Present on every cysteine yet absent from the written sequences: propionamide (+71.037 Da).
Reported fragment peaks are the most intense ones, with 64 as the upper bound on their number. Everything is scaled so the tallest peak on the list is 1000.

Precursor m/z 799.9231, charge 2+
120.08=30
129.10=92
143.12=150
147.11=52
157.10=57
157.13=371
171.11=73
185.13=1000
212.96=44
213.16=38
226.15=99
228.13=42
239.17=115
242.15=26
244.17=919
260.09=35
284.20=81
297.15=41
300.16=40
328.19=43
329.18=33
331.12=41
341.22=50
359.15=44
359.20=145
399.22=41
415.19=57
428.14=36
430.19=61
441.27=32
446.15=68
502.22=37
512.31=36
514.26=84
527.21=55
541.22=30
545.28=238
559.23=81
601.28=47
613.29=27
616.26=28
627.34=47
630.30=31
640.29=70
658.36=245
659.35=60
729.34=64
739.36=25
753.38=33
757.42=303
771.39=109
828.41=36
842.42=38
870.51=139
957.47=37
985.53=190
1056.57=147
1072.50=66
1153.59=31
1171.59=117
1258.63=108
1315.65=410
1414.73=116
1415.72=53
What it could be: {"IAVGSDADIVIWDPK": 0.99}
Monoisotopic mass: 1597.8352 Da
Precursor error: -2.2 ppm
Intensity explained: 79%
Source protein: Dihydropyrimidinase (DPYS, E1BFN6)
Taxon: Bos taurus
Observed mass: 1597.832 Da
Residues the ladder does not order: I1-A2
Peaks accounted for: y1-H2O+ = 129.10 | internal AV-CO = 143.12 | y1+ = 147.11 | internal VG = 157.10 | a2+ = 157.13 | internal AV = 171.11 | b2+ = 185.13 | internal IV = 213.16 | y2-H2O+ = 226.15 | internal AVG = 228.13 | y2+ = 244.17 | internal GSD = 260.09 | b3+ = 284.20 | internal ADI = 300.16 | internal DIV = 328.19 | internal GSDA = 331.12 | b4+ = 341.22 | internal VGSD = 359.15 | y3+ = 359.20 | internal ADIV = 399.22 | internal DIVI = 441.27 | y4+ = 545.28 | y5+ = 658.36 | b8+ = 729.34 | y6+ = 757.42 | b9+ = 842.42 | y7+ = 870.51 | y8+ = 985.53 | y9+ = 1056.57 | y10-H2O+ = 1153.59 | y10+ = 1171.59 | y11+ = 1258.63 | y12+ = 1315.65 | y13+ = 1414.73

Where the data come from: The sample is from Bos taurus. Experimental condition: strain: German Holstein; material: kidney cortex and medulla; medium: total mixed ration, 15% crude protein. The protease here was trypsin. Source instrument: Q Exactive HF.